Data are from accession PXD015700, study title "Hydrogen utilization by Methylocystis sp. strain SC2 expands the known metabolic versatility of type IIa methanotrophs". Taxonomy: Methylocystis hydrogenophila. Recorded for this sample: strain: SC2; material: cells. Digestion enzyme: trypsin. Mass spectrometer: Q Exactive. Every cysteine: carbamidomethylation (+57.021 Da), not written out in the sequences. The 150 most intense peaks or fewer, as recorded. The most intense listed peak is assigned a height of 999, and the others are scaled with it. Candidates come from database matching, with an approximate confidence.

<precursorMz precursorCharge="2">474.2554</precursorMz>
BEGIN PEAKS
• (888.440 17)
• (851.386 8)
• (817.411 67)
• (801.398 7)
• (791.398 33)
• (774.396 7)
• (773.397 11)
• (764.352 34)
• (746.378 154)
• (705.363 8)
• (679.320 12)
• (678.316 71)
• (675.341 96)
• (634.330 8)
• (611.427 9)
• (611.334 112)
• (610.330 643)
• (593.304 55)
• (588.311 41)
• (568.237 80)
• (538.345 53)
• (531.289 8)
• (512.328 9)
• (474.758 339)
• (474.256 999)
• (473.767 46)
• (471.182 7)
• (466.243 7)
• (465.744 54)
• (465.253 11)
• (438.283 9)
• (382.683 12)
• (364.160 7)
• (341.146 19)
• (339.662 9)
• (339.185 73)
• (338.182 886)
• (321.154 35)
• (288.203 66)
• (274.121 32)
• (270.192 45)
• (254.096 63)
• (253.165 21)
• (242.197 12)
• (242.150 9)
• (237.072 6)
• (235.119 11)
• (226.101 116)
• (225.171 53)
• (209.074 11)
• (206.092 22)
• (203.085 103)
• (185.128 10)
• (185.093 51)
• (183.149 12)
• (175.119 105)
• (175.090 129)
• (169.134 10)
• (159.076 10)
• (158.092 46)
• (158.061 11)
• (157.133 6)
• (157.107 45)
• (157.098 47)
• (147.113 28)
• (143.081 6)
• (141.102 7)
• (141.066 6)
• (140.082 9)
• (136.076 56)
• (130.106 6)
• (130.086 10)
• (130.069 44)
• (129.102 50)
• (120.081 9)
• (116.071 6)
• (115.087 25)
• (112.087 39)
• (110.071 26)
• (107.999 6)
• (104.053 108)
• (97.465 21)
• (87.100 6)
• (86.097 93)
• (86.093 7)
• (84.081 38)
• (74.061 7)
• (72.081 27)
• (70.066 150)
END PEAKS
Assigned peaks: 175.119 = y1, 338.182 = y2, 678.316 = y6, 339.662 = y6++, 791.398 = y7, 270.192 = b2, 438.283 = b4, 610.330 = b6, 773.397 = b7, 157.107 = y1-H2O, 158.092 = y1-NH3, 321.154 = y2-NH3, 253.165 = b2-NH3, 593.304 = b6-NH3, 242.197 = a2, 465.253 = p-H2O++, 465.744 = p-NH3++, 474.256 = p++, 341.146 = int(PAGN[Deamidated]), 70.066 = imm P, 86.097 = imm L/I, 112.087 = imm R-NH3, 136.076 = imm Y, 87.100 = imm L/I M+1, 339.185 = y2 M+1, 466.243 = p-NH3++ M+1, 474.758 = p++ M+1, 611.334 = b6 M+1, 679.320 = y6 M+1, 774.396 = b7 M+1
First choice: RLPAGN[Deamidated]YR
Estimated probability: 0.95
Mods: deamidation on N6 | Calculated monoisotopic mass: 946.4985 Da | Bonds covered: 5 of 7 | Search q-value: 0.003 | Neutral mass: 946.496 Da